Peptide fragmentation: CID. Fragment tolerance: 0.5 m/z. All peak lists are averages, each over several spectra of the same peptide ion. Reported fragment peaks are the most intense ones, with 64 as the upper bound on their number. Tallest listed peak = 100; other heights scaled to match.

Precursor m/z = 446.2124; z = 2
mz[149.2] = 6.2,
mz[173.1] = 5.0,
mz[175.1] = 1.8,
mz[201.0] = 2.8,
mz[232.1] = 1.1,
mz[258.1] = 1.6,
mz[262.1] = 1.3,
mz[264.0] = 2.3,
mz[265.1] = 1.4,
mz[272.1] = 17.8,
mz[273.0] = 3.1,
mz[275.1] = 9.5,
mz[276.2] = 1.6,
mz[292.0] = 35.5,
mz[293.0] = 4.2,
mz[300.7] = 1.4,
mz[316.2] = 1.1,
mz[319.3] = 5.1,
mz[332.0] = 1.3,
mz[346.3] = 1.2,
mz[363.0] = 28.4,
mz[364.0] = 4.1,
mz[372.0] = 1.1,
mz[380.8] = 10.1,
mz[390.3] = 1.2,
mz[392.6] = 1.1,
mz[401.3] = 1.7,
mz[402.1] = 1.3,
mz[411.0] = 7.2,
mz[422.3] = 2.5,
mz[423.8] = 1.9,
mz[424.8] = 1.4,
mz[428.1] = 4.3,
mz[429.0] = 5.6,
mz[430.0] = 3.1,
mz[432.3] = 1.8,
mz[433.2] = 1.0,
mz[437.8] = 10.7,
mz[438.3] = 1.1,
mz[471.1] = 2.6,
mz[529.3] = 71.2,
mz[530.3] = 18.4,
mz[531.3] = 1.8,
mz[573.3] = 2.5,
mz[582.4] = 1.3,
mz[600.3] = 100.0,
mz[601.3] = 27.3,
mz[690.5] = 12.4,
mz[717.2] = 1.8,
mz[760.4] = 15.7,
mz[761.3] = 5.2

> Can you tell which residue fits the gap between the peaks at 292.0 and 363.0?
The interval measures 71.0 and matches alanine (A), residue mass 71.0.

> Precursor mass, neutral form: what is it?
Neutral mass: 890.410 Da; formula: (m/z − 1.00728) × 2.

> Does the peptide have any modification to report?
Yes. To report: carbamidomethylation on C2.

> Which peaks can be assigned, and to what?
m/z 319.3: y3 +GSR
m/z 529.3: y5 +PL
m/z 600.3: y6 +A
m/z 760.4: y7 +C[+57.0215]
m/z 380.8: y7^2
m/z 292.0: b2 +MC[+57.0215]
m/z 363.0: b3 +A
m/z 573.3: b5 +PL
m/z 275.1: b2-17
m/z 264.0: a2
m/z 364.0: b3 13C
m/z 530.3: y5 13C
m/z 601.3: y6 13C
m/z 761.3: y7 13C

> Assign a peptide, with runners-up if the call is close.
MC[+57.0215]APLGSR
Confidence: very strong

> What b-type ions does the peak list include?
b2, b3 and b5.

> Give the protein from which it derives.
HTH-type transcriptional repressor AllR (allR, P0ACN4), residues 141 to 148.

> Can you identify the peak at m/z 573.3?
mz=573.3; ion=b5; description=the first 5 residues (MCAPL), charge 1+